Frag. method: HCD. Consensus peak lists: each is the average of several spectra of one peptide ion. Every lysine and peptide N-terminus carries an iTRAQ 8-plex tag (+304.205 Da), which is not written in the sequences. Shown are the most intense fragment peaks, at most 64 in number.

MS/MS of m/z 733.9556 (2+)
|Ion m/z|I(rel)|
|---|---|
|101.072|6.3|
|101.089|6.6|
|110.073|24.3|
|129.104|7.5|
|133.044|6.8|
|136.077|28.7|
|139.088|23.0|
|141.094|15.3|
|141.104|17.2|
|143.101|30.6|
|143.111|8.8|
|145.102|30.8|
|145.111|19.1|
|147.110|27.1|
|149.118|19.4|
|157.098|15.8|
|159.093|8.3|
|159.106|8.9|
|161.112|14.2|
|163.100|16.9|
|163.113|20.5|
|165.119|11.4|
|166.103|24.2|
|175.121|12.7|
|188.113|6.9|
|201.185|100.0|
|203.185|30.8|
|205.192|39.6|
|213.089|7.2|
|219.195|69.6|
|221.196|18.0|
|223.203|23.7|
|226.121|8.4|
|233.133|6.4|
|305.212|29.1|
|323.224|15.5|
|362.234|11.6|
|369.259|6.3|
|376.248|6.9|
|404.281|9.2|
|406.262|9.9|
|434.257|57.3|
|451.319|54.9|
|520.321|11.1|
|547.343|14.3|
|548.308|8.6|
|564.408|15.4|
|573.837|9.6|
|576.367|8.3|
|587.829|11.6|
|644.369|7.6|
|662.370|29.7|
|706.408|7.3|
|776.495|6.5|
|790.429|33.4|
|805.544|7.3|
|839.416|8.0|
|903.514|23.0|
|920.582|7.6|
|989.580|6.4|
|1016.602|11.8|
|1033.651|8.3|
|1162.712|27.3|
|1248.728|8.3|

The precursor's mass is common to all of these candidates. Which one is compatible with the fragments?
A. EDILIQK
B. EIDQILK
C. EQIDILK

Candidate B.

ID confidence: 99%
Peak labels: imm(Q) 101.072, intact tag 305.212, a1 406.262, b1 434.257, y1 451.319, b2 547.343, y2 564.408, b3-H2O 644.369, b3 662.370, b4 790.429, y4 805.544, b5 903.514, y5 920.582, b6 1016.602, y6 1033.651